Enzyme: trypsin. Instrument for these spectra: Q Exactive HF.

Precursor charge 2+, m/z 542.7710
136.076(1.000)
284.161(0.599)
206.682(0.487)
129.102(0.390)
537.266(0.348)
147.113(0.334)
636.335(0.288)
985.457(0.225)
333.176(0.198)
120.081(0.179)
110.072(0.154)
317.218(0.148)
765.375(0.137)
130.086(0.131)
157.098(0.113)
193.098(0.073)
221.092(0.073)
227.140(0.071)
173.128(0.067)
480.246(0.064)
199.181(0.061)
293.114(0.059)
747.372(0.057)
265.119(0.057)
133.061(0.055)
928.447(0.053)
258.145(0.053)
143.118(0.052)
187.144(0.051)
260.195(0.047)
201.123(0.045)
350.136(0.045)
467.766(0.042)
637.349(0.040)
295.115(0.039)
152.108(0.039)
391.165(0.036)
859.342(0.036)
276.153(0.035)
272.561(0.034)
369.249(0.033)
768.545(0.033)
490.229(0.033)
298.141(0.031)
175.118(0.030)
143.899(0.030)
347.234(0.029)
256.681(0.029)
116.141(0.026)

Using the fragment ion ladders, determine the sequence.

The precursor ion at m/z 542.7710 carries charge 2+, so its neutral mass is 1083.527 Da.

y series, reading in from the C-terminus, initial value water plus a proton (19.018):
y1 147.113: +128.095 = K
y2 276.153: +129.040 = E
y3 333.176: +57.023 = G
y4 480.246: +147.070 = F
y5 537.266: +57.020 = G
y6 636.335: +99.069 = V
y7 765.375: +129.040 = E
y8 928.447: +163.072 = Y
y9 985.457: +57.010 = G
Whole peptide (MH+) minus the last y ion: 99.08 = V

The matching sequence is VGYEVGFGEK, which has a calculated mass of 1083.524 Da.

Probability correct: 0.99
Fragment annotation: 147.113 y(1), 276.153 y(2), 333.176 y(3), 480.246 y(4), 537.266 y(5), 636.335 y(6), 765.375 y(7), 928.447 y(8), 985.457 y(9), 157.098 b(2), 130.086 y(1)-NH3, 258.145 y(2)-H2O, 747.372 y(7)-H2O, 129.102 a(2), 193.098 int GY-CO, 221.092 int GY, 265.119 int YE-CO, 293.114 int YE, 350.136 int GYE, 120.081 immonium F, 136.076 immonium Y